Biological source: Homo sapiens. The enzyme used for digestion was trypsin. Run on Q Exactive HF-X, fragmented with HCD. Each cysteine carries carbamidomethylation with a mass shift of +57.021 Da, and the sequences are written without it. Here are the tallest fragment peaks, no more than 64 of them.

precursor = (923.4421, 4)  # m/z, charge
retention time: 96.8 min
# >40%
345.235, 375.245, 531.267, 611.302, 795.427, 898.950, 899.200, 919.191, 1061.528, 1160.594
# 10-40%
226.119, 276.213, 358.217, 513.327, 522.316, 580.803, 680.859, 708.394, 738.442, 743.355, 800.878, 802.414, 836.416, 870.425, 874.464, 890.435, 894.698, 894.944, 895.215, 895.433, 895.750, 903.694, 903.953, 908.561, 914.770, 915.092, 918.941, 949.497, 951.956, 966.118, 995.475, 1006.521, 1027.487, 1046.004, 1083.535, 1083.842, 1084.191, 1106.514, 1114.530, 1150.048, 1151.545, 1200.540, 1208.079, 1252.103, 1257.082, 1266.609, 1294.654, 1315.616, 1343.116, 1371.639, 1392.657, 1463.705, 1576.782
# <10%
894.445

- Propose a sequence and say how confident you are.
  R[Label:13C(6)]LS[Phospho]PAPQLGPSSDAHTSYYSESLVHESWFPPR[Label:13C(6)] [almost certain]

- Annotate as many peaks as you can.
  int PQ = 226.12, b2 = 276.21, b3-H3PO4 = 345.24, y3-NH3 = 358.22, y3 = 375.25, b5-H3PO4 = 513.33, y4 = 522.32, y8 2+ = 531.27, y9 2+ = 580.80, b5 = 611.30, y11 2+ = 680.86, y5 = 708.39, b7-H3PO4 = 738.44, y18 3+ = 743.36, y6 = 795.43, b15 2+ = 800.88, b16-H3PO4 2+ = 802.41, b7 = 836.42, y14 2+ = 870.43, y23 3+ = 895.75, precursor-H3PO4 4+ = 898.95, precursor-H3PO4 4+ isotope = 899.20, precursor-H2O 4+ = 918.94, precursor-NH3 4+ = 919.19, b8 = 949.50, y15 2+ = 951.96, b26 3+ = 966.12, y16 2+ = 995.48, b9 = 1006.52, y27 3+ = 1027.49, y17 2+ = 1046.00, y8 = 1061.53, y18 2+ = 1114.53, y19 2+ = 1150.05, y9 = 1160.59, b22-H2O 2+ = 1200.54, b23-H2O 2+ = 1257.08, b24 2+ = 1315.62, y23 2+ = 1343.12, y24 2+ = 1371.64, b13 = 1392.66, b14 = 1463.71, y13 = 1576.78